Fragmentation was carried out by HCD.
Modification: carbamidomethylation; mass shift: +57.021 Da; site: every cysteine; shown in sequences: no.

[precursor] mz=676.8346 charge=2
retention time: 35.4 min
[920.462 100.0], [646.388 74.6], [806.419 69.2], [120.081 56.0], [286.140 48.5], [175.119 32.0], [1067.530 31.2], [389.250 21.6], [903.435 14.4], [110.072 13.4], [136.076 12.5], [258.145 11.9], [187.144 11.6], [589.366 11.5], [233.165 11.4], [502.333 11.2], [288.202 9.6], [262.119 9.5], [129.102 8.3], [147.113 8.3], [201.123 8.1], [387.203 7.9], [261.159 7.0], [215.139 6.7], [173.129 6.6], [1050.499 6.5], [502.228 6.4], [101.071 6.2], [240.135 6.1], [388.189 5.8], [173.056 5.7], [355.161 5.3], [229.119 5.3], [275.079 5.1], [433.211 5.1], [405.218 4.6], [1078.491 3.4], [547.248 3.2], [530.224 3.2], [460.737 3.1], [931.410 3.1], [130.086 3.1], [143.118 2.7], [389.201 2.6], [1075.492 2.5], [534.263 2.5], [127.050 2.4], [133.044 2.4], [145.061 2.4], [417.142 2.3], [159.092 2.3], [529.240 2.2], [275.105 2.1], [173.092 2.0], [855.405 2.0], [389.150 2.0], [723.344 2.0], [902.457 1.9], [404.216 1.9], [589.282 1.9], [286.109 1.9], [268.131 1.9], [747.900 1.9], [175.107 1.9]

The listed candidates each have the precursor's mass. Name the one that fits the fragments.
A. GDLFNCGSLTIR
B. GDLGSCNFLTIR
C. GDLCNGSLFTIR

Answer: A
Count the b and y ions that match: 15 for A, 8 for B and 7 for C.

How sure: almost certain
Peaks accounted for:
immonium F: 120.08
immonium C(cam): 133.04
a2: 145.06
b2: 173.06
int(SL-CO): 173.13
y1: 175.12
int(LT-CO): 187.14
int(SL): 201.12
int(LT): 215.14
int(DL): 229.12
int(LF-CO): 233.17
a3: 258.15
int(LF): 261.16
int(FN): 262.12
b3-H2O: 268.13
int(NC): 275.08
b3: 286.14
y2: 288.20
y3: 389.25
b4: 433.21
y8++: 460.74
y4: 502.33
b5-H2O: 529.24
b5-NH3: 530.22
y9++: 534.26
b5: 547.25
y5: 589.37
y6: 646.39
y7: 806.42
y8-H2O: 902.46
y8-NH3: 903.44
y8: 920.46
y9-NH3: 1050.50
y9: 1067.53